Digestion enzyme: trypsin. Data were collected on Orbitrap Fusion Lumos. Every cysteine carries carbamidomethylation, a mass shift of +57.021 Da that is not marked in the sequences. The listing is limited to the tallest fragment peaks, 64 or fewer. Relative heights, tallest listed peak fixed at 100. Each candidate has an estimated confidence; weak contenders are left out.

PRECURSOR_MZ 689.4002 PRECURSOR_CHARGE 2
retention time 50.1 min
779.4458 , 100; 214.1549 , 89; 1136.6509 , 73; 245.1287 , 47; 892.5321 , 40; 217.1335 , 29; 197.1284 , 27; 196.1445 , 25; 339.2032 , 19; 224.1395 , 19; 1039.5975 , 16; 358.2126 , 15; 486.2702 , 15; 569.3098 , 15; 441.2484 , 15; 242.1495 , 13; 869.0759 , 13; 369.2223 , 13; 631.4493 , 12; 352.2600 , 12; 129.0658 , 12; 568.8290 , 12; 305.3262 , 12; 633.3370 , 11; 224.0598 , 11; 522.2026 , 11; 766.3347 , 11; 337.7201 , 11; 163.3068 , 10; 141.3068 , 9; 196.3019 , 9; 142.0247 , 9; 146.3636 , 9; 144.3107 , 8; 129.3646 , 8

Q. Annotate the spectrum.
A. y3 (441.2484), y4 (569.3098), y6 (779.4458), y7 (892.5321), y8 (1039.5975), y9 (1136.6509), y9++ (568.8290), b2 (242.1495), b3 (339.2032), b4 (486.2702), b2-H2O (224.1395), a2 (214.1549), internal PF-CO (217.1335), internal PF (245.1287), internal IPF (358.2126), internal PIQFF (633.3370)

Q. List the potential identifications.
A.
#1 QIPFLPIQFFK | 0.99

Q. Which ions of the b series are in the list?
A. b2, b3 and b4.

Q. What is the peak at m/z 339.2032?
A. The annotation at m/z 339.2032 is b3, which stands for the first 3 residues (QIP), charge 1+.

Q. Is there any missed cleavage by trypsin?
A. Zero missed sites.